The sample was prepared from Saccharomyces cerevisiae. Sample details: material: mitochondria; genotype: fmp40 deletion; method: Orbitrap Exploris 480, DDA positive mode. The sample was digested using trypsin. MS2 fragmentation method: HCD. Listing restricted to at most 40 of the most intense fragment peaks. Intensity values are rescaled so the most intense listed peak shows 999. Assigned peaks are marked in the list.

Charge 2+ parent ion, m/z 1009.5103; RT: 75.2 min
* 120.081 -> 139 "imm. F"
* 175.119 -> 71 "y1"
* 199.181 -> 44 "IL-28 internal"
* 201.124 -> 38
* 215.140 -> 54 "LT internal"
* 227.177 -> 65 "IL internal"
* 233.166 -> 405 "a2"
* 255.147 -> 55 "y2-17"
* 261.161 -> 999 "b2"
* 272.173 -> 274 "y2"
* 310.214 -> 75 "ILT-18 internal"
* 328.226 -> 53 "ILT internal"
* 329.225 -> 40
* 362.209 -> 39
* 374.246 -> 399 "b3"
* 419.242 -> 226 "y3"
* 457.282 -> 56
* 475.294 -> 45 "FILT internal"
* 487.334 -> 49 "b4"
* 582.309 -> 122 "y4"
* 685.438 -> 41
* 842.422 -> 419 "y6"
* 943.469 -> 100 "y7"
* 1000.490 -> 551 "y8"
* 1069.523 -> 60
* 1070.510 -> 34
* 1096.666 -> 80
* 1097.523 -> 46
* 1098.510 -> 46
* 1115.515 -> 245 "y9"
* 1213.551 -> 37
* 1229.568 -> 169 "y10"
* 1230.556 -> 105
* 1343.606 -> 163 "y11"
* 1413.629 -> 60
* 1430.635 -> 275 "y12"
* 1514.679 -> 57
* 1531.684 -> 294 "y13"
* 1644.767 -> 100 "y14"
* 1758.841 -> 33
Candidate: LFILTSNNN(+0.98)GTPYYFPR (confidence 0.99)
Precursor error: +5.7 ppm
Intensity explained: 87%
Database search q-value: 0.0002
Species: Saccharomyces cerevisiae
Neutral mass: 2017.006 Da
Residues whose order the peaks leave open: L1-F2, P12-Y13